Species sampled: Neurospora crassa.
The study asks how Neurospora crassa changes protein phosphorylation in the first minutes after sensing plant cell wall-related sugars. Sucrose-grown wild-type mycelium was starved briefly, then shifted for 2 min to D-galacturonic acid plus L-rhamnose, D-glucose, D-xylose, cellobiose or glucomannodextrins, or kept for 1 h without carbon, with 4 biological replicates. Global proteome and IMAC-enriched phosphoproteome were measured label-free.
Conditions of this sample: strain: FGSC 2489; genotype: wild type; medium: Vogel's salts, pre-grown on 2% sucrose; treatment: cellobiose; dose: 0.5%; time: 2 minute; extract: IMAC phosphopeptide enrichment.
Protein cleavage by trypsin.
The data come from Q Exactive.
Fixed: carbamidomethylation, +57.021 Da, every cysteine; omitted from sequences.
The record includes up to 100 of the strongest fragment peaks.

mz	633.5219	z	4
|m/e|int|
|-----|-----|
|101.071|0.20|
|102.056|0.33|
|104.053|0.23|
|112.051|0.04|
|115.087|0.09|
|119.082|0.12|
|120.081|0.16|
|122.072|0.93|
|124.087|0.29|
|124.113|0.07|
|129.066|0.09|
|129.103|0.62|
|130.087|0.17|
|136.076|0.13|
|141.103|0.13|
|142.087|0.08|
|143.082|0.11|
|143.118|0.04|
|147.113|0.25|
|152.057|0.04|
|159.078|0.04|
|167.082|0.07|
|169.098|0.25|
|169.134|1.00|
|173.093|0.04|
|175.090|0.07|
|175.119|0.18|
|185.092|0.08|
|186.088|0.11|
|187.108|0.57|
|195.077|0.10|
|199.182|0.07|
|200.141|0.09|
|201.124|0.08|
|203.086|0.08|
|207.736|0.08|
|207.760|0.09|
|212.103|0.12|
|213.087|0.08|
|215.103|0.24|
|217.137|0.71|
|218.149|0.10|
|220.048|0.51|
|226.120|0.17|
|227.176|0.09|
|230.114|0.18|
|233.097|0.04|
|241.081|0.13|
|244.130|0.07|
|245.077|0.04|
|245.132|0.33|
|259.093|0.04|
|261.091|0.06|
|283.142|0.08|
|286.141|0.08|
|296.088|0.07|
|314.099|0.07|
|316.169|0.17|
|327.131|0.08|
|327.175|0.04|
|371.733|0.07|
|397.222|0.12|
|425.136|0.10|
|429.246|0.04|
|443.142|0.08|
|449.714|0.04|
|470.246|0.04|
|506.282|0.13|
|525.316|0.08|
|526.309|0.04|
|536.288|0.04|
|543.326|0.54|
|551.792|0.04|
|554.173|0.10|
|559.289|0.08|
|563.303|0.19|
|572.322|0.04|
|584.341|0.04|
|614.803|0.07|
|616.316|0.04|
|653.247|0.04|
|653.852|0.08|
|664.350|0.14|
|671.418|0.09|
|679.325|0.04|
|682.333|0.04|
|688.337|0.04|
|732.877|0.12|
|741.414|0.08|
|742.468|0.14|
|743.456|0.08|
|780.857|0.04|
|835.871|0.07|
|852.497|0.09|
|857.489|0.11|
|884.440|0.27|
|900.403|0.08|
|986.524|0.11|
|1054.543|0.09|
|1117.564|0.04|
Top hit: LMAATQEES[Phospho]DEEMEDAKPNGKK
Confidence in the match: leaning
Close rivals: LMAAT[Phospho]QEESDEEMEDAKPNGKK [doubtful]
Same sequence; the site is what is uncertain.
Source protein: FK506-binding protein 4 (fkr-4, Q7SCN0)
Annotation, taking the likeliest candidate: 101.071 is imm Q; 102.056 is imm E; 104.053 is imm M; 129.103 is y1-H2O+; 130.087 is y1-NH3+; 147.113 is y1+; 217.137 is a2+; 226.120 is int AAT-H2O; 244.130 is int AAT; 245.132 is b2+; 316.169 is b3+; 371.733 is y7++; 397.222 is int KPNG; 429.246 is y8++; 470.246 is b5-H2O+; 543.326 is y5+; 559.289 is y10++; 614.803 is y11-H2O++; 616.316 is b6+; 671.418 is y6+; 679.325 is y12-H2O++; 688.337 is y12++; 742.468 is y7+; 857.489 is y8+; 986.524 is y9+; 1117.564 is y10+